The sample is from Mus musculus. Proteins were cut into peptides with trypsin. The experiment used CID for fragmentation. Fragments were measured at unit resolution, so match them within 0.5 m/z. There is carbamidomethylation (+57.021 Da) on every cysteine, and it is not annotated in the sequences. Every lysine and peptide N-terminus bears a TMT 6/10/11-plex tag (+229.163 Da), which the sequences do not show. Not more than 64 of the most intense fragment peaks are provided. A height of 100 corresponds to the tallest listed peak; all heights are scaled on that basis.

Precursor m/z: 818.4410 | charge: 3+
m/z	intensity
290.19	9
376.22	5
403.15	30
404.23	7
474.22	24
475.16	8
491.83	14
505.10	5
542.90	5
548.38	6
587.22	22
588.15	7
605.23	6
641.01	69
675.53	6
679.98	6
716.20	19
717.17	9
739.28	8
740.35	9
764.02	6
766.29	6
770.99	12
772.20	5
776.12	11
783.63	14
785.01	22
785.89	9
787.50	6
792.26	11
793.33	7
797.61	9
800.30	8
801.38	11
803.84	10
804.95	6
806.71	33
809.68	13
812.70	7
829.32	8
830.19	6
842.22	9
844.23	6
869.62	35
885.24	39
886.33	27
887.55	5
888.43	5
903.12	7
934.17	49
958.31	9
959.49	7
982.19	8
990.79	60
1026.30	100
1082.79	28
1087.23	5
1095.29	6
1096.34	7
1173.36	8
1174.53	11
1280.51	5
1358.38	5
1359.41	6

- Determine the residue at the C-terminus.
  Arginine, written R.

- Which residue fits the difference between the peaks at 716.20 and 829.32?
  Delta = 113.12; match: leucine or isoleucine (L/I) (residue mass 113.08).

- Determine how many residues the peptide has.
  Number of residues: 20.

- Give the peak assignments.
  290.19 (y2 +DR), 403.15 (y3 +L), 474.22 (y4 +A), 587.22 (y5 +L), 716.20 (y6 +E), 829.32 (y7 +I), 958.31 (y8 +E), 1173.36 (y10 +SQ), 1358.38 (y12 +NA), 679.98 (y12^2), 785.01 (y14^2 +PL), 842.22 (y15^2 +N), 885.24 (b6), 491.83 (b7^2 +P), 1095.29 (b8 +L), 1280.51 (b10 +NA), 641.01 (b10^2), 869.62 (b14^2), 934.17 (b15^2 +E), 990.79 (b16^2 +L), 1026.30 (b17^2 +A), 1082.79 (b18^2 +L), 739.28 (b12-H2O^2), 803.84 (b13-H2O^2), 982.19 (b7 or b16-NH3^2), 404.23 (y3 iso1), 475.16 (y4 iso1), 588.15 (y5 iso1), 717.17 (y6 iso1), 886.33 (b6 iso1)

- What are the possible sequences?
  LADELNPLNASQEIELALDR
P(correct): 99%